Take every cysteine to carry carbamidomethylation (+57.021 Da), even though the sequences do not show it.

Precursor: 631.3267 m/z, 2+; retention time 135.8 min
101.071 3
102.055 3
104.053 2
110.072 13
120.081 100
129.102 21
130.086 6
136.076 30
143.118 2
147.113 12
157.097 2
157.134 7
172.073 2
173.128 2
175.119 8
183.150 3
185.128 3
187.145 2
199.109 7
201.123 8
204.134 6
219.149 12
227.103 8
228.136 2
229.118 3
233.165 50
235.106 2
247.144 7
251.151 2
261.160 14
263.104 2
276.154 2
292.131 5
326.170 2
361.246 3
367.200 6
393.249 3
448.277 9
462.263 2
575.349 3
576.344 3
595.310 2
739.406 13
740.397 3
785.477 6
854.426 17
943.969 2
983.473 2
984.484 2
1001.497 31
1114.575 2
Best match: FLFDYQSTLK
Confidence: firm, 99%
Modified residues: none
Formula: C61H88N12O17
Intensity explained: 70%
Cleavages seen: 7 of 9
Neutral mass: 1260.639 Da
Assigned peaks: {"101.071": "immonium Q", "120.081": "immonium F", "129.102": "y1-H2O", "130.086": "y1-NH3", "136.076": "immonium Y", "147.113": "y1", "233.165": "a2", "235.106": "internal FD-CO", "261.160": "b2", "263.104": "internal FD", "292.131": "internal YQ", "361.246": "y3", "448.277": "y4", "739.406": "y6", "854.426": "y7", "1001.497": "y8", "1114.575": "y9"}

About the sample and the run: Digestion protease: trypsin. Measurements were performed with Q Exactive as the instrument.